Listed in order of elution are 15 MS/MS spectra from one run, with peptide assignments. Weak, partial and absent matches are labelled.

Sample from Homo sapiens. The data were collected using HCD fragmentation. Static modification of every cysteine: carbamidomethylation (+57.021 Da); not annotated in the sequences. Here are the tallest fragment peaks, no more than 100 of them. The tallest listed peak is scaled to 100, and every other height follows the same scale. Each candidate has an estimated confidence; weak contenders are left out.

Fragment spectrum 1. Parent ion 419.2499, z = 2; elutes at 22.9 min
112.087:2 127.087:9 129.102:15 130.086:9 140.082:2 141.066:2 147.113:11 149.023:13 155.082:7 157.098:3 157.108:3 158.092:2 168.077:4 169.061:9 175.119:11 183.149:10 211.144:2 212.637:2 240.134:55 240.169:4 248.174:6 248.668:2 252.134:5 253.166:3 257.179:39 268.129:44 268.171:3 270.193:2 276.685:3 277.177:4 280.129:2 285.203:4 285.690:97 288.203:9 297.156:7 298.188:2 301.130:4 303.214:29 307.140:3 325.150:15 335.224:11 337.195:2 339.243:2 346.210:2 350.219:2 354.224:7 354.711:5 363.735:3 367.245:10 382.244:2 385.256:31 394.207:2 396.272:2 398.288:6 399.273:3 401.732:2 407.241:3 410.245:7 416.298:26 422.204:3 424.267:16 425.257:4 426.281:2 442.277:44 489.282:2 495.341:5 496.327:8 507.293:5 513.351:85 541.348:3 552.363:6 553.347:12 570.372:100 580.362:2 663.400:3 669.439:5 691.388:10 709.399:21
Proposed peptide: [Gln->pyro-Glu]-QGVGPIRK
P(correct): 99%
Fragment annotation: 570.372 y5 | 285.690 y5++ | 513.351 y4 | 240.134 a3 | 268.129 b3 | 257.179 y4++ | 303.214 y2 | 416.298 y3 | 424.267 int(GPIR) | 129.102 y1-H2O | 325.150 b4 | 553.347 y5-NH3 | 335.224 y6++ | 147.113 y1 | 183.149 int(PI-CO) | 691.388 b7 | 367.245 int(PIR) | 169.061 b2 | 127.087 int(GP-CO) | 130.086 y1-NH3 | 496.327 y4-NH3 | 297.156 a4 | 410.245 p-H2O++ | 155.082 int(GP) | 398.288 y3-H2O | 669.439 y6 | 495.341 y4-H2O | 285.203 y2-H2O | 277.177 y5-NH3++ | 399.273 y3-NH3 | 422.204 b5 | 157.098 int(GV) | 363.735 y7++ | 307.140 b4-H2O | 248.668 y4-NH3++ | 211.144 int(PI) | 141.066 a2 | 112.087 immonium R-NH3 | 270.193 int(IR) | 337.195 b7-H2O++ | 394.207 a5

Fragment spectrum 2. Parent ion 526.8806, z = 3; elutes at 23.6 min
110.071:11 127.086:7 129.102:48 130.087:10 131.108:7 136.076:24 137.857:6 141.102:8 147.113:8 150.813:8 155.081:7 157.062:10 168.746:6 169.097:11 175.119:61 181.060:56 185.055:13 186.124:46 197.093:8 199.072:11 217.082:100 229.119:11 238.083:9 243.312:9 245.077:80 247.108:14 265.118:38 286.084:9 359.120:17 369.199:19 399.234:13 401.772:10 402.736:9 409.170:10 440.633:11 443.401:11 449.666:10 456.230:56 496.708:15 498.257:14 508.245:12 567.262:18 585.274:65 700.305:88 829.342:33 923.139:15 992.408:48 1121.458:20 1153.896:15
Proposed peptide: DENVEYEDESGHR
P(correct): 99%
Fragment annotation: 217.082 a2 | 700.305 y6 | 245.077 b2 | 585.274 y5 | 175.119 y1 | 456.230 y4 | 992.408 y8 | 829.342 y7 | 136.076 immonium Y | 1121.458 y9 | 369.199 y3 | 567.262 y5-H2O | 359.120 b3 | 496.708 y8++ | 110.071 immonium H | 229.119 int(VE)

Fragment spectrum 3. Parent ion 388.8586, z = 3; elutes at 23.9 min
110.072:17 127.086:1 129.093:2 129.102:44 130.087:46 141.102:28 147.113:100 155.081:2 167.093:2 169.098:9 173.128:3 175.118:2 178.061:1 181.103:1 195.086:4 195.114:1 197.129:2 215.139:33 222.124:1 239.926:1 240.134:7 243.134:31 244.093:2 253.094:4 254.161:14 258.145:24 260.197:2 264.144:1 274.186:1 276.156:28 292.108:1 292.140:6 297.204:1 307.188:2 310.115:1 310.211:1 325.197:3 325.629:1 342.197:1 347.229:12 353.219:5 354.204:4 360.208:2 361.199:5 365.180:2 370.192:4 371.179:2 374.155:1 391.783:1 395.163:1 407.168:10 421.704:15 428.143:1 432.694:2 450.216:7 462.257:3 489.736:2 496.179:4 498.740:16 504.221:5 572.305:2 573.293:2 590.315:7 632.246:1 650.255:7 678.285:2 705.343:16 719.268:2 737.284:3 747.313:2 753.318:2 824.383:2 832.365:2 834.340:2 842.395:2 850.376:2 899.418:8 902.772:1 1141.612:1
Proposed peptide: APPGHDQDSLK
P(correct): 99%
Fragment annotation: 147.113 y1 | 130.087 y1-NH3 | 129.102 y1-H2O | 141.102 a2 | 110.072 immonium H | 498.740 y9++ | 705.343 y6 | 421.704 y7++ | 347.229 y3 | 407.168 int(PGHD) | 169.098 b2 | 899.418 y8 | 450.216 y8++ | 590.315 y5 | 650.255 int(PGHDQD) | 292.140 int(PGH) | 504.221 int(PPGHD) | 496.179 int(HDQD) | 253.094 int(HD) | 195.086 int(GH) | 462.257 y4 | 489.736 y9-H2O++ | 260.197 y2 | 244.093 int(DQ) | 573.293 y5-NH3 | 155.081 int(PG) | 842.395 y7 | 365.180 y10+++ | 824.383 y7-H2O | 572.305 y5-H2O | 167.093 int(GH-CO) | 195.114 int(PP) | 310.115 int(GHD) | 127.086 int(PG-CO)

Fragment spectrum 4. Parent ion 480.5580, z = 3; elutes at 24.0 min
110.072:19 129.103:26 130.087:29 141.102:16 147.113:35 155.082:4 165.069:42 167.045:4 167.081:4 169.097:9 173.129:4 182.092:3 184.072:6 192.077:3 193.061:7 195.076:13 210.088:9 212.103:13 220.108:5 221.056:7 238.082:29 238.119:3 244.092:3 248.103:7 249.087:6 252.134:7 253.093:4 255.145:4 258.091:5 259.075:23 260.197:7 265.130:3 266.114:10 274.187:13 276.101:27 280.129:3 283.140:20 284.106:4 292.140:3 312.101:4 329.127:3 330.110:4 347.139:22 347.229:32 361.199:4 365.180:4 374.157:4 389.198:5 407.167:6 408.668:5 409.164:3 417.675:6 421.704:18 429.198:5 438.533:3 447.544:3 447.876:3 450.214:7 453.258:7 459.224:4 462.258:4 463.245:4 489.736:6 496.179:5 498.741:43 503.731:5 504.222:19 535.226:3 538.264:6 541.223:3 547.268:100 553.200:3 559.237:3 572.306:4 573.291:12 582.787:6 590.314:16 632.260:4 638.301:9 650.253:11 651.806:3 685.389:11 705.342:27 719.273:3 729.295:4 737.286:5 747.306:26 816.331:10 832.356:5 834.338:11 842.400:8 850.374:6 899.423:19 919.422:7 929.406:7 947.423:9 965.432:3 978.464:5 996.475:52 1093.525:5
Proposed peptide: M[Oxidation]QAPPGHDQDSLK
P(correct): 99%
Fragment annotation: 547.268 y10++ | 996.475 y9 | 498.741 y9++ | 147.113 y1 | 347.229 y3 | 130.087 y1-NH3 | 705.342 y6 | 276.101 b2 | 129.103 y1-H2O | 259.075 b2-NH3 | 347.139 b3 | 283.140 b3-CH4SO | 504.222 int(PPGHD) | 899.423 y8 | 110.072 immonium H | 421.704 y7++ | 141.102 int(AP-CO) | 590.314 y5 | 212.103 b2-CH4SO | 573.291 y5-NH3 | 650.253 int(PGHDQD) | 169.097 int(AP) | 638.301 y12-NH3++ | 842.400 y7 | 260.197 y2 | 450.214 y8++ | 252.134 int(PPG) | 248.103 a2 | 407.167 int(PGHD) | 489.736 y9-H2O++ | 538.264 y10-H2O++ | 582.787 y11++ | 258.091 b2-H2O | 496.179 int(HDQD) | 1093.525 y10 | 978.464 y9-H2O | 365.180 y10+++ | 253.093 int(HD) | 462.258 y4 | 572.306 y5-H2O | 330.110 b3-NH3 | 155.082 int(PG) | 459.224 p-CH4SO+++ | 292.140 int(PGH) | 244.092 int(DQ) | 535.226 int(PGHDQ) | 329.127 b3-H2O

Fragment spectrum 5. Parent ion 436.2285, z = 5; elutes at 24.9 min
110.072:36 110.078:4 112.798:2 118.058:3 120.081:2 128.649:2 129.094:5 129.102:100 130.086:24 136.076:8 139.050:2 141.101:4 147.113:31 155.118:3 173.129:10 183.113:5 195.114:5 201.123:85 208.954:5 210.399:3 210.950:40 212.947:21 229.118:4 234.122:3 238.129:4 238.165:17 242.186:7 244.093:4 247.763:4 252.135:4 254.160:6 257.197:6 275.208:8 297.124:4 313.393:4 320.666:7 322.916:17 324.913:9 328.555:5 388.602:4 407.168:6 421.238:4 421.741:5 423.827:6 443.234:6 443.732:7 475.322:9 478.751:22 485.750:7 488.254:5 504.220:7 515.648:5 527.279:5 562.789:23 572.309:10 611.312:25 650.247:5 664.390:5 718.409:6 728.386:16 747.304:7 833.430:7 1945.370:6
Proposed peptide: DLKRPM[Oxidation]QAPPGHDQDSLKK
P(correct): 99%
Fragment annotation: 129.102 y1-H2O | 201.123 a2 | 110.072 immonium H | 147.113 y1 | 611.312 y11++ | 130.086 y1-NH3 | 562.789 y10++ | 478.751 b8++ | 238.165 y4++ | 475.322 y4 | 275.208 y2 | 504.220 int(PPGHD) | 833.430 y7 | 485.750 y8++ | 443.732 b7++ isotope | 242.186 int(LK) | 254.160 int(RP) | 443.234 b7++ | 718.409 y6 | 257.197 y2-H2O | 407.168 int(PGHD) | 527.279 b9++ | 195.114 int(PP) | 650.247 int(PGHDQD) | 244.093 int(DQ) | 252.135 int(PPG) | 229.118 b2

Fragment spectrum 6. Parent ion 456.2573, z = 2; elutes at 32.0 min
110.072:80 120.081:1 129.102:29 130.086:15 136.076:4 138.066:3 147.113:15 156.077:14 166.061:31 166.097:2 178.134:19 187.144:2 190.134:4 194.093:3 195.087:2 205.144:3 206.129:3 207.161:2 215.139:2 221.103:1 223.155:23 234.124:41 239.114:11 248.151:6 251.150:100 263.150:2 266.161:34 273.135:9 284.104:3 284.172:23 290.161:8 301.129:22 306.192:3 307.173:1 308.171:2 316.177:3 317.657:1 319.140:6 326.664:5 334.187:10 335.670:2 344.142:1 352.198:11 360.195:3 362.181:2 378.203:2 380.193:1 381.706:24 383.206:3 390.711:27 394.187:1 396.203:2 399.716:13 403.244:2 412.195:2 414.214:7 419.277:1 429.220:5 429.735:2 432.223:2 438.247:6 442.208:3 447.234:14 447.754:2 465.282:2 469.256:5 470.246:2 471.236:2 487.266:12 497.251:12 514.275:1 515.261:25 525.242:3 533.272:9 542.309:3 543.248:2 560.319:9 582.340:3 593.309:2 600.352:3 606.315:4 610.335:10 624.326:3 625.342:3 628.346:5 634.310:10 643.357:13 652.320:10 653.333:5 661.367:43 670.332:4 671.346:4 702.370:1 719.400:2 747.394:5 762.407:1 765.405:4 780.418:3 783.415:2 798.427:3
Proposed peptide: LHTLYHK
P(correct): 99%
Fragment annotation: 251.150 b2 | 110.072 immonium H | 661.367 y5 | 266.161 y2-H2O | 129.102 y1-H2O | 390.711 y6-H2O++ | 515.261 int(HTLY) | 223.155 a2 | 284.172 y2 | 301.129 int(YH) | 147.113 y1 | 130.086 y1-NH3 | 447.234 y3 | 643.357 y5-H2O | 399.716 y6++ | 352.198 b3 | 239.114 int(HT) | 610.335 b5-H2O | 334.187 b3-H2O | 273.135 int(YH-CO) | 560.319 y4 | 414.214 int(LYH) | 747.394 b6-H2O | 628.346 b5 | 136.076 immonium Y | 765.405 b6 | 383.206 b6++ | 798.427 y6 | 542.309 y4-H2O | 780.418 y6-H2O | 600.352 a5 | 360.195 int(TLY-H2O) | 215.139 int(TL) | 378.203 int(TLY) | 465.282 b4 | 187.144 int(TL-CO) | 221.103 int(HT-H2O)

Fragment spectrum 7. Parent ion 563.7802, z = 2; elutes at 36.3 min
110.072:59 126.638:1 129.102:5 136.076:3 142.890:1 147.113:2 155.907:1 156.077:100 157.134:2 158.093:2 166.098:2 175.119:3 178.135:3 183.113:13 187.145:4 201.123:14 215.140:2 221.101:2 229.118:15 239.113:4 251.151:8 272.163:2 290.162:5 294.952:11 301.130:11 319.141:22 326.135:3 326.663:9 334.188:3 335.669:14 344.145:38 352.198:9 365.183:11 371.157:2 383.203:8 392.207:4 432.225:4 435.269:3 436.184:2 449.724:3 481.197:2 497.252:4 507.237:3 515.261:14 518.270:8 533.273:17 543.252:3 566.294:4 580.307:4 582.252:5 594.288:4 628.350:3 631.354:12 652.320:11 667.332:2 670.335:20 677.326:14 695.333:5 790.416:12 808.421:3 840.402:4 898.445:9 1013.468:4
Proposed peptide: LDDLHTLYH
P(correct): 99%
Fragment annotation: 156.077 y1 | 110.072 immonium H | 344.145 b3 | 319.141 y2 | 670.335 y5 | 533.273 y4 | 229.118 b2 | 201.123 a2 | 677.326 b6-H2O | 515.261 y4-H2O | 335.669 y5++ | 790.416 b7-H2O | 652.320 y5-H2O | 301.130 y2-H2O | 898.445 y7 | 326.663 y5-H2O++ | 352.198 int(LHT) | 383.203 y6-H2O++ | 251.151 int(LH) | 695.333 b6 | 432.225 y3 | 239.113 int(HT) | 594.288 b5 | 392.207 y6++ | 1013.468 y8 | 566.294 a5 | 187.145 int(TL-CO) | 334.188 int(LHT-H2O) | 808.421 b7 | 507.237 y8++ | 326.135 b3-H2O | 449.724 y7++ | 136.076 immonium Y | 215.140 int(TL)

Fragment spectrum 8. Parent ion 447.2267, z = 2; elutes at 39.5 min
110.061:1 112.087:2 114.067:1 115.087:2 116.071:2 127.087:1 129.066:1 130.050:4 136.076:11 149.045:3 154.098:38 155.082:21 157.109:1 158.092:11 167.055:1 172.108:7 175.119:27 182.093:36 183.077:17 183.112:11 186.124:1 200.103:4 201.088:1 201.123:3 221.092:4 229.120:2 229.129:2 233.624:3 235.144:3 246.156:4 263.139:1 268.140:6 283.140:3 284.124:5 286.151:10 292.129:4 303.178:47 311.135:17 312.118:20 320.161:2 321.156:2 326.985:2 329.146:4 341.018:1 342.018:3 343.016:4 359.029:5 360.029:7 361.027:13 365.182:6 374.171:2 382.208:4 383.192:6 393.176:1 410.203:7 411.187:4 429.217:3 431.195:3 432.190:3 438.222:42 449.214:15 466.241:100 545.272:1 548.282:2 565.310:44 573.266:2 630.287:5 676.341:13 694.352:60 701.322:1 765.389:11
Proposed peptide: QAEVYGAR
P(correct): 99%
Fragment annotation: 466.241 y4 | 694.352 y6 | 303.178 y3 | 565.310 y5 | 438.222 p-H2O++ | 182.093 b2-H2O | 175.119 y1 | 312.118 b3-NH3 | 311.135 b3-H2O | 183.077 b2-NH3 | 449.214 y4-NH3 | 676.341 y6-H2O | 765.389 y7 | 136.076 immonium Y | 158.092 y1-NH3 | 286.151 y3-NH3 | 410.203 b4-H2O | 172.108 a2 | 630.287 b6-H2O | 200.103 b2 | 221.092 int(YG) | 246.156 y2 | 329.146 b3 | 292.129 int(YGA) | 411.187 b4-NH3 | 235.144 int(VY-CO) | 201.123 int(EV-CO) | 233.624 y4++ | 229.129 y2-NH3 | 573.266 b5-H2O | 112.087 immonium R-NH3 | 548.282 y5-NH3 | 229.120 int(EV) | 320.161 int(VYG) | 129.066 int(GA) | 201.088 int(AE) | 701.322 b7-H2O | 263.139 int(VY) | 157.109 y1-H2O

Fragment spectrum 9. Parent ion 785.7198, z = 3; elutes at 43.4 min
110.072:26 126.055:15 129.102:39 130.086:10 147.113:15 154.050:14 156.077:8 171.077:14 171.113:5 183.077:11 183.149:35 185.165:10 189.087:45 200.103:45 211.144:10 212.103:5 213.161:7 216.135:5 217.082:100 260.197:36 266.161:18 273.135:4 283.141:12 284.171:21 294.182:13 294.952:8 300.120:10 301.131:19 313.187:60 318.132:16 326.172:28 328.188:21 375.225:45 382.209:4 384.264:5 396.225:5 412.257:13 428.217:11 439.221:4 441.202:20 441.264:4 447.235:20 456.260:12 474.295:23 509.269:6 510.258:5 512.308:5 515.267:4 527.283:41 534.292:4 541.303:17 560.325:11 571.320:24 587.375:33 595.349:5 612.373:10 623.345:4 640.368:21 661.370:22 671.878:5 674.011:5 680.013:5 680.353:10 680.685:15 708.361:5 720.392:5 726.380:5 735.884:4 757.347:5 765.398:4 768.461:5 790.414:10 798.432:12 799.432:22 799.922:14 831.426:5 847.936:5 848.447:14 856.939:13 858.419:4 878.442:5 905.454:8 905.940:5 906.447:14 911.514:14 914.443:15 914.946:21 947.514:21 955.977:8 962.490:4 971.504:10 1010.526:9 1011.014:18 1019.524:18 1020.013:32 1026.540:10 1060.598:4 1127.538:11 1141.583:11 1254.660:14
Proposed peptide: SETPLDDGASKLDDLHTLYHK
P(correct): 99%
Fragment annotation: 217.082 b2 | 189.087 a2 | 129.102 y1-H2O | 326.172 int(PLD) | 110.072 immonium H | 799.432 y14++ | 661.370 y5 | 284.171 y2 | 914.946 y16++ isotope | 447.235 y3 | 441.202 int(PLDD) | 1011.014 y18-NH3++ | 266.161 y2-H2O | 1019.524 y18++ | 318.132 b3 | 914.443 y16++ | 147.113 y1 | 680.685 y18+++ 2nd isotope | 911.514 y7 | 1254.660 y10 | 856.939 y15++ | 456.260 y7++ | 798.432 y6 | 560.325 y4 | 1141.583 y9 | 130.086 y1-NH3 | 790.414 y14-H2O++ | 1026.540 y8 | 300.120 b3-H2O | 680.353 y18+++ isotope | 1010.526 y18-H2O++ | 905.454 y16-H2O++ | 905.940 y16-NH3++ | 680.013 y18+++ | 510.258 b5-H2O | 726.380 y12-H2O++ | 847.936 y15-H2O++ | 515.267 int(HTLY) | 962.490 y17-NH3++

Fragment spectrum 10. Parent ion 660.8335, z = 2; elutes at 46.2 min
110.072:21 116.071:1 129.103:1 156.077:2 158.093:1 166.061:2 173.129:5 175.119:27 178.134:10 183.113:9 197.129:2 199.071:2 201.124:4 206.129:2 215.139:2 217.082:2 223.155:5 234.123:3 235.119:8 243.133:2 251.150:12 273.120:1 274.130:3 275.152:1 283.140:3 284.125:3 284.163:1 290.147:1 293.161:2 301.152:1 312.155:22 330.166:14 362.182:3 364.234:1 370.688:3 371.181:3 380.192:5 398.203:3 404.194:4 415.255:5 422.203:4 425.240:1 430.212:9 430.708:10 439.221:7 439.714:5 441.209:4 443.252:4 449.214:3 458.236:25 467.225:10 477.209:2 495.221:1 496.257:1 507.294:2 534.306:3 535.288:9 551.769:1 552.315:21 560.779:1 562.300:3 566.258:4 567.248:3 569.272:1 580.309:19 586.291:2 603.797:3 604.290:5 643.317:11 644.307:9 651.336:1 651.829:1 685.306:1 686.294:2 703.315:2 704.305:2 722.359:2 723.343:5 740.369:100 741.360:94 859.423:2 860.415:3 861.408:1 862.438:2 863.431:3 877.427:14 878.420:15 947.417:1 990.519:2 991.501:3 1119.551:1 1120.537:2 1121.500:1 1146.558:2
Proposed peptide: ISEIHPGQ[Deamidated]PADR
P(correct): 70%
Other contenders: ISEIHPGQPADR as its M+1 isotope (prob. 30%)
Fragment annotation (top candidate): 741.360 y7 | 175.119 y1 | 458.236 y4 | 312.155 b3-H2O | 110.072 immonium H | 552.315 a5 | 580.309 b5 | 878.420 y8 | 330.166 b3 | 251.150 int(IH) | 467.225 int(SEIH) | 430.708 y8-H2O++ | 644.307 y6 | 183.113 b2-H2O | 235.119 int(HP) | 439.714 y8++ | 723.343 y7-H2O | 604.290 y11++ | 173.129 a2 | 415.255 a4 | 223.155 int(IH-CO) | 380.192 int(EIH) | 201.124 b2 | 441.209 y4-NH3 | 443.252 b4 | 562.300 b5-H2O | 860.415 y8-H2O | 371.181 y7++ | 284.125 int(PGQ[Deamidated]) | 362.182 y7-H2O++ | 991.501 y9 | 863.431 b8 | 199.071 int(SE-H2O) | 215.139 int(EI-CO) | 243.133 int(EI) | 217.082 int(SE) | 1146.558 b11 | 1120.537 y10 | 158.093 y1-NH3 | 273.120 y2-NH3 | 569.272 y5-H2O | 290.147 y2 | 651.829 p-H2O++ | 425.240 b4-H2O | 551.769 y10-H2O++ | 496.257 y9++ | 560.779 y10++

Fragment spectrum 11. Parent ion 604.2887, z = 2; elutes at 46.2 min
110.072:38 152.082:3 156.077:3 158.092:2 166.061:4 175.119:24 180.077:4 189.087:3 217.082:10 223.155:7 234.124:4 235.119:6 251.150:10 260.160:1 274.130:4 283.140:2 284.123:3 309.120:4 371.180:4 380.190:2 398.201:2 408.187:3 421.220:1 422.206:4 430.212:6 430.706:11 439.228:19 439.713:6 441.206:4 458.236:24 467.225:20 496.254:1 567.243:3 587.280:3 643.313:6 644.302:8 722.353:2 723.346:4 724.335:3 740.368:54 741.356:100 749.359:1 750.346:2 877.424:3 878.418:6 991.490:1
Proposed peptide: SEIHPGQ[Deamidated]PADR
P(correct): 99%
Fragment annotation: 741.356 y7 | 110.072 immonium H | 175.119 y1 | 458.236 y4 | 467.225 b4 | 439.228 a4 | 430.706 y8-H2O++ | 217.082 b2 | 251.150 int(IH) | 644.302 y6 | 223.155 int(IH-CO) | 439.713 y8++ | 235.119 int(HP) | 878.418 y8 | 723.346 y7-H2O | 441.206 y4-NH3 | 371.180 y7++ | 189.087 a2 | 284.123 int(PGQ[Deamidated]) | 724.335 y7-NH3 | 567.243 int(PGQ[Deamidated]PAD) | 587.280 y5 | 750.346 b7 | 722.353 a7 | 158.092 y1-NH3 | 991.490 y9 | 496.254 y9++

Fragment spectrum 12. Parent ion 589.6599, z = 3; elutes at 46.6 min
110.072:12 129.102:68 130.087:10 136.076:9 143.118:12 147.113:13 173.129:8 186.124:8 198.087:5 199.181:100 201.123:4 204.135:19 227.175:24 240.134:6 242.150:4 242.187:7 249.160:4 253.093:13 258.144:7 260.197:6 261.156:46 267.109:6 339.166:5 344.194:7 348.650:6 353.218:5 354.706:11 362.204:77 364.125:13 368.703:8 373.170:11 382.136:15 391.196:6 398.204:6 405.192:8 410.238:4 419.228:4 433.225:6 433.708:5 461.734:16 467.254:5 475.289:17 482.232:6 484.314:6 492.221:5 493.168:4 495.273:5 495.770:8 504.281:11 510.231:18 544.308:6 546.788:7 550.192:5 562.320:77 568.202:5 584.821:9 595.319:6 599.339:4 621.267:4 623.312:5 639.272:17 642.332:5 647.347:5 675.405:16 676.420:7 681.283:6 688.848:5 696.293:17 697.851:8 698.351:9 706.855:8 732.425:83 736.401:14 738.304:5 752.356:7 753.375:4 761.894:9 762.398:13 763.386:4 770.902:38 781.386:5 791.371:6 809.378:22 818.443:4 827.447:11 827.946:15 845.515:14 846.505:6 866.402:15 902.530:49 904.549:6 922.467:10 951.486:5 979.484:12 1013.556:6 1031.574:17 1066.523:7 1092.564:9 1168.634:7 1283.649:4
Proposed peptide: LLKEDHEGLGISITGGK
P(correct): 99%
Fragment annotation: 199.181 a2 | 732.425 y8 | 562.320 y6 | 362.204 y4 | 129.102 y1-H2O | 902.530 y10 | 261.156 y3 | 770.902 y15++ | 227.175 b2 | 204.135 y2 | 510.231 int(KEDH) | 475.289 y5 | 1031.574 y11 | 675.405 y7 | 461.734 b8++ | 827.946 y16++ isotope | 382.136 int(EDH) | 845.515 y9 | 736.401 b6 | 147.113 y1 | 762.398 y15-H2O++ isotope | 253.093 int(DH) | 364.125 int(EDH-H2O) | 110.072 immonium H | 373.170 int(KED) | 827.447 y16++ | 922.467 b8 | 130.087 y1-NH3 | 1092.564 b10 | 698.351 y14-H2O++ isotope | 584.821 y12++ | 761.894 y15-H2O++ | 173.129 int(IS-CO) | 697.851 y14-H2O++ | 186.124 y2-H2O | 368.703 b6++ | 706.855 y14++ | 1168.634 y12 | 258.144 int(KE) | 242.187 int(LK) | 344.194 y4-H2O | 546.788 b10++ | 433.225 b7++ | 1013.556 y11-H2O | 484.314 b4 | 240.134 int(KE-H2O) | 267.109 int(HE) | 544.308 y6-H2O | 642.332 y13++ | 201.123 int(IS) | 818.443 y16-H2O++ | 599.339 b5 | 1283.649 y13

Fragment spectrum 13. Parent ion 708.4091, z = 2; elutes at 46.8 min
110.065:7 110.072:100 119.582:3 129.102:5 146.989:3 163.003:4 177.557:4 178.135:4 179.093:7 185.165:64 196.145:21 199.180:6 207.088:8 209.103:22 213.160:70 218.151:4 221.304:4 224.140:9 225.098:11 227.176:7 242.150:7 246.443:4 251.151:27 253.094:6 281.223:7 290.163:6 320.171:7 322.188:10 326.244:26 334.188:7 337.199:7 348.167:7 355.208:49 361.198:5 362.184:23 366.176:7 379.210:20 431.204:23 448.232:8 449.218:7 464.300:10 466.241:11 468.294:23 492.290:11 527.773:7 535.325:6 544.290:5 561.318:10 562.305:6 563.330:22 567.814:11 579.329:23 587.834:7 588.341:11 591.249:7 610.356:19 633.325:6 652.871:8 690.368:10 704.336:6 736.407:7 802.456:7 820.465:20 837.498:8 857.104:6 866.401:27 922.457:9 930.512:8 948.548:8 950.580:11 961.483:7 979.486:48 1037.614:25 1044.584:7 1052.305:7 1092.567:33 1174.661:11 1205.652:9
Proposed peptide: QLHSIQLQLHAK
P(correct): 99%
Fragment annotation: 110.072 immonium H | 355.208 y3 | 1037.614 y9 | 362.184 b3-NH3 | 579.329 b5 | 468.294 y4 | 379.210 b3 | 820.465 b7 | 950.580 y8 | 466.241 b4 | 1174.661 y10 | 492.290 int(LQLH) | 690.368 b6-NH3 | 561.318 b5-H2O | 322.188 int(LHA) | 224.140 b2-H2O | 930.512 b8-H2O | 837.498 y7 | 448.232 b4-H2O | 1044.584 b9-NH3 | 337.199 y3-H2O | 242.150 b2 | 802.456 b7-H2O | 449.218 b4-NH3 | 587.834 y10++ | 562.305 b5-NH3 | 361.198 b3-H2O | 129.102 y1-H2O | 218.151 y2

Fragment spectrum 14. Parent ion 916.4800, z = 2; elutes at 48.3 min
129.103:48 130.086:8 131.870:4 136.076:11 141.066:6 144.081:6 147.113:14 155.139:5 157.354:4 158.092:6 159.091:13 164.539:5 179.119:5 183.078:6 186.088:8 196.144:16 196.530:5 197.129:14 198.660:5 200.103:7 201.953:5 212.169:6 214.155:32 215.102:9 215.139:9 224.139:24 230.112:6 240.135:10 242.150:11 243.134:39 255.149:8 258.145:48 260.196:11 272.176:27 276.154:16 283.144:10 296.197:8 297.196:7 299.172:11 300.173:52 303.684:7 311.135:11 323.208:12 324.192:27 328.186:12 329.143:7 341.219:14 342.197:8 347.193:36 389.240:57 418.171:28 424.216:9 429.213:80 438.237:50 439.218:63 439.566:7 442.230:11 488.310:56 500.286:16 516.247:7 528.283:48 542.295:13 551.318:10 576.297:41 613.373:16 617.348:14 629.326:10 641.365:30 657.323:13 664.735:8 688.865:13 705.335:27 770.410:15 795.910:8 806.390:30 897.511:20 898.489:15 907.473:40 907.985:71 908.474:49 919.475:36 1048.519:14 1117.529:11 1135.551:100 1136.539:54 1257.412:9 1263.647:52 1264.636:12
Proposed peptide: QLVDLKSELTETQAEK
P(correct): 90%
Fragment annotation: 1135.551 y10 | 907.985 p-NH3++ | 439.218 b4-NH3 | 1263.647 y11 | 438.237 b4-H2O | 129.103 y1-H2O | 258.145 y2-H2O | 576.297 y5 | 907.473 p-H2O++ | 243.134 int(EL) | 919.475 y8 | 347.193 y3 | 214.155 a2 | 806.390 y7 | 324.192 b3-NH3 | 705.335 y6 | 224.139 b2-H2O | 276.154 y2 | 770.410 b14-NH3++ | 147.113 y1 | 341.219 b3 | 1048.519 y9 | 197.129 int(LT-H2O) | 688.865 y12++ | 323.208 b3-H2O | 328.186 int(LVD) | 1117.529 y10-H2O | 242.150 b2 | 311.135 int(QAE-H2O) | 551.318 b5-H2O | 215.102 int(VD) | 215.139 int(LT) | 130.086 y1-NH3 | 795.910 y14++ | 516.247 y9-NH3++ | 200.103 int(QA) | 329.143 int(QAE) | 230.112 int(TQ)

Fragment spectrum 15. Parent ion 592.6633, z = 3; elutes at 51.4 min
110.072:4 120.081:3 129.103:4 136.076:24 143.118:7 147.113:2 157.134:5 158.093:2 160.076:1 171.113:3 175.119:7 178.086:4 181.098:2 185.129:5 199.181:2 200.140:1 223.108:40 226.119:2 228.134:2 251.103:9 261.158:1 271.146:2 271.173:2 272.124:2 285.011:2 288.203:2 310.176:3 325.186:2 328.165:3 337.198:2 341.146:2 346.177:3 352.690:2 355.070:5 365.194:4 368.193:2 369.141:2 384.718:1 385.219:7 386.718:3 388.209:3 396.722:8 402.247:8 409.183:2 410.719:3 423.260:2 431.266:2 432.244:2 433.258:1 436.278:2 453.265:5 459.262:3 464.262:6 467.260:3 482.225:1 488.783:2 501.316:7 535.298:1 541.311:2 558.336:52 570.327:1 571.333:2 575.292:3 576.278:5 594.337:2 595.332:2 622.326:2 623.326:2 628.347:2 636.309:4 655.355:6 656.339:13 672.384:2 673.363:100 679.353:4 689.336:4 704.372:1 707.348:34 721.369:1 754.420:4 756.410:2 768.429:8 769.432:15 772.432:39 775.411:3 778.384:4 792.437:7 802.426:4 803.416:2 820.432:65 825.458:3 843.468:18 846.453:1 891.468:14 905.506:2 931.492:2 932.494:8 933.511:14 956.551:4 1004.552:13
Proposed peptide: GGLHVGDAILAVN[Deamidated]GVNLR
P(correct): 99%
Fragment annotation: 673.363 y6 | 820.432 b9 | 558.336 y5 | 772.432 y7 | 707.348 b8 | 843.468 y8 | 933.511 b10 | 656.339 y6-NH3 | 1004.552 b11 | 402.247 y3 | 385.219 y3-NH3 | 792.437 b17-H2O++ | 175.119 y1 | 501.316 y4 | 143.118 int(GL-CO) | 464.262 b5 | 185.129 int(AI) | 157.134 int(AI-CO) | 636.309 b7 | 689.336 b8-H2O | 956.551 y9 | 110.072 immonium H | 802.426 b9-H2O | 365.194 b4 | 679.353 b15-NH3++ | 386.718 y7++ | 171.113 int(GL) | 467.260 b10++ | 410.719 b9++ | 337.198 a4 | 288.203 y2 | 272.124 int(VGD) | 628.347 y12++ | 409.183 int(HVGD) | 271.173 y2-NH3 | 541.311 y5-NH3 | 228.134 b3 | 158.093 y1-NH3 | 200.140 a3